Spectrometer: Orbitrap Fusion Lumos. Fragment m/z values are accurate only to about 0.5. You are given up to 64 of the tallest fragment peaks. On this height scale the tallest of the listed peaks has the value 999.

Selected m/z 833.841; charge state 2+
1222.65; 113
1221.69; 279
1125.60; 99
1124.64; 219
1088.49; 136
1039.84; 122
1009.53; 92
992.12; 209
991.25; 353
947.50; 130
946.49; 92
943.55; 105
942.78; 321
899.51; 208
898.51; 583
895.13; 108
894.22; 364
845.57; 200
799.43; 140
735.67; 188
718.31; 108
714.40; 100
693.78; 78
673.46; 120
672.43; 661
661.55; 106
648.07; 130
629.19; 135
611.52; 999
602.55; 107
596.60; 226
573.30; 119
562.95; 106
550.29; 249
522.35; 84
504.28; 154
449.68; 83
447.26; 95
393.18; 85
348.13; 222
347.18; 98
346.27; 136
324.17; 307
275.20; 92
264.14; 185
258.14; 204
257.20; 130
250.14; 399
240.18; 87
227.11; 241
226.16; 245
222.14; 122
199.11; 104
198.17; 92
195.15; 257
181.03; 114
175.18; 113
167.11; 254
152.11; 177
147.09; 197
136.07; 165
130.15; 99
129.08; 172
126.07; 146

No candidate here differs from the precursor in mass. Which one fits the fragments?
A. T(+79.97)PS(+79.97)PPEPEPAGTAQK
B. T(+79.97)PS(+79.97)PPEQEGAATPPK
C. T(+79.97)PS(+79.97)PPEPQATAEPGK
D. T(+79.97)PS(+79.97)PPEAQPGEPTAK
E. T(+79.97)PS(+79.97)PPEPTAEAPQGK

The answer is A, T(+79.97)PS(+79.97)PPEPEPAGTAQK.

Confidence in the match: high
Peak annotations: y1 (147.09) | y2 (275.20) | y3 (346.27) | y4 (447.26) | y5 (504.28) | y7 (672.43) | y9 (898.51) | y11 (1124.64) | y11²⁺ (562.95) | y12 (1221.69) | y12²⁺ (611.52) | y2-H2O (257.20) | y10-H2O (1009.53) | b3-H3PO4 (348.13) | y7 M+1 (673.46) | y9 M+1 (899.51) | y11 M+1 (1125.60) | y12 M+1 (1222.65)